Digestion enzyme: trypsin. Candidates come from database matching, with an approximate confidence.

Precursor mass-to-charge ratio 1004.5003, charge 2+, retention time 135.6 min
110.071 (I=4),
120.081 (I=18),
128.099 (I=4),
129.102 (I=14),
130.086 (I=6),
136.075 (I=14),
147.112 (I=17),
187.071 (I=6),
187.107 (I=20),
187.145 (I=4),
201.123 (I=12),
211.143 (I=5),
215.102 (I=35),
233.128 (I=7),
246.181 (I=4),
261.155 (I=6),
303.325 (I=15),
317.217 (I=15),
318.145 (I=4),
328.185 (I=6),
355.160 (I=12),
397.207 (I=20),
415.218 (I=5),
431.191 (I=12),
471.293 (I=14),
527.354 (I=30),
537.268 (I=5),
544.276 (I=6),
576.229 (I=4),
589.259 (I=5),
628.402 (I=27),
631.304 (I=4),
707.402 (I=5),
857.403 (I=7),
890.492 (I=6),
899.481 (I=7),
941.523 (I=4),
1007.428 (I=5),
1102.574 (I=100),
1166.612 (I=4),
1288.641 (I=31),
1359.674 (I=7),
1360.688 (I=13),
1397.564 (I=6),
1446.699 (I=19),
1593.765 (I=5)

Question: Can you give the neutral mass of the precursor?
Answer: That works out to 2006.986 Da: (m/z − 1.00728) × 2.

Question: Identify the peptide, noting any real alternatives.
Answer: DVISFSAGEPDFDTPIAVK (prob. 0.99)

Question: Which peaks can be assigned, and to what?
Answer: {"120.081": "immonium F", "129.102": "y1-18", "130.086": "y1-17", "147.112": "y1", "187.071": "int. GE", "187.107": "a2", "201.123": "int. IS", "211.143": "int. PI", "215.102": "b2", "246.181": "y2", "317.217": "y3", "328.185": "b3", "355.160": "int. AGEP", "397.207": "b4-18", "415.218": "b4", "527.354": "y5", "544.276": "b5-18", "576.229": "int. PDFDT", "628.402": "y6", "631.304": "b6-18", "890.492": "y8", "1102.574": "y10", "1288.641": "y12", "1359.674": "y13", "1446.699": "y14", "1593.765": "y15"}